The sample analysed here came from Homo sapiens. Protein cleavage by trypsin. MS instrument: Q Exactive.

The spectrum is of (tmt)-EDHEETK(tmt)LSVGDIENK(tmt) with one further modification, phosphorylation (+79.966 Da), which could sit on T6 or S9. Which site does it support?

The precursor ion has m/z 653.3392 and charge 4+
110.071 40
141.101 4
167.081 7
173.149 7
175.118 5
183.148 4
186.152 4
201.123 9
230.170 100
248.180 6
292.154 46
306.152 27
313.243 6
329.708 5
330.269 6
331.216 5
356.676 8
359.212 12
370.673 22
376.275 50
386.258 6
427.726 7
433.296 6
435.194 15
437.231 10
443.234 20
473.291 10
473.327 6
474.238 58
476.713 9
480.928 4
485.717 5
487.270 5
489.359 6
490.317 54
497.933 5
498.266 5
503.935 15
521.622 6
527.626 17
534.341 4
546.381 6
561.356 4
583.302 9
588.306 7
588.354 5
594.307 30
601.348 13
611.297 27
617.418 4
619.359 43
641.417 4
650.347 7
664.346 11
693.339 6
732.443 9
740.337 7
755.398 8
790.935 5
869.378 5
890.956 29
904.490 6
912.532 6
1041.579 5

It is on S9, making the peptide (tmt)-EDHEETK(tmt)LS(ph)VGDIENK(tmt). Looking at b7^3+ at 443.234, b6^2+ at 485.717 and b7^2+ at 664.346, the match is with S9, not with T6.

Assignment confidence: 90%
Other possibilities: (tmt)-EDHEET(ph)K(tmt)LSVGDIENK(tmt) (10%)
Fragment assignments for the leading candidate: y1 376.275; y2 490.317; y3 619.359; y4 732.443; y6 904.490; b1 359.212; b2 474.238; b3 611.297; b3^2+ 306.152; b4 740.337; b4^2+ 370.673; b5 869.378; b5^2+ 435.194; b6^2+ 485.717; b7^2+ 664.346; b7^3+ 443.234; b8^3+ 480.928; y2-NH3 473.291; y3-H2O 601.348; b6-H2O^2+ 476.713; b9-H3PO4^2+ 755.398; b12-H3PO4^2+ 890.956; a1 331.216; a3 583.302; internal-ETK(tmt) 588.354; immonium H 110.071; cleaved tag 230.170